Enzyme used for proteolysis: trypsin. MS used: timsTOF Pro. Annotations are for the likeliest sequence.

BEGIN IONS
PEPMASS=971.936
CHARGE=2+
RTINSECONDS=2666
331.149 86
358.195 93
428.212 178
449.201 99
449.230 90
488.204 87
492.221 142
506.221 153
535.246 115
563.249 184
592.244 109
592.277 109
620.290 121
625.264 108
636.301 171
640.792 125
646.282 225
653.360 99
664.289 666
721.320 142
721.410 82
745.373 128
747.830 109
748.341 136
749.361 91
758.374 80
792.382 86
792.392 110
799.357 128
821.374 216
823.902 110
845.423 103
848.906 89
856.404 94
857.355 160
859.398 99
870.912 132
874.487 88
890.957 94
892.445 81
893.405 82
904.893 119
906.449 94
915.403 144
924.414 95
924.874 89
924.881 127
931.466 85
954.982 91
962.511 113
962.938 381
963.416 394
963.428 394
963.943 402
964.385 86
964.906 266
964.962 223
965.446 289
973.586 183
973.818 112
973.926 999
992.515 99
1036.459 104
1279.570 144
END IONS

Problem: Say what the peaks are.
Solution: [(492.221, "y4"), (620.290, "y5 +Q"), (721.320, "y6 +T"), (792.382, "y7 +A"), (1279.570, "y12"), (747.830, "y15++ +GGT"), (821.374, "y16++ +F"), (870.912, "y17++ +V"), (449.201, "b4"), (506.221, "b5 +G"), (563.249, "b6 +G"), (664.289, "b7 +T"), (965.446, "b10 +PFG"), (646.282, "b7-H2O"), (535.246, "a6"), (636.301, "a7"), (962.938, "p-H2O++"), (963.416, "p-NH3++")]

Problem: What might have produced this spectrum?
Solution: SDVFGGTPFGGEATQGMER - 99%

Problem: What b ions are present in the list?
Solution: b4, b5, b6, b7 and b10.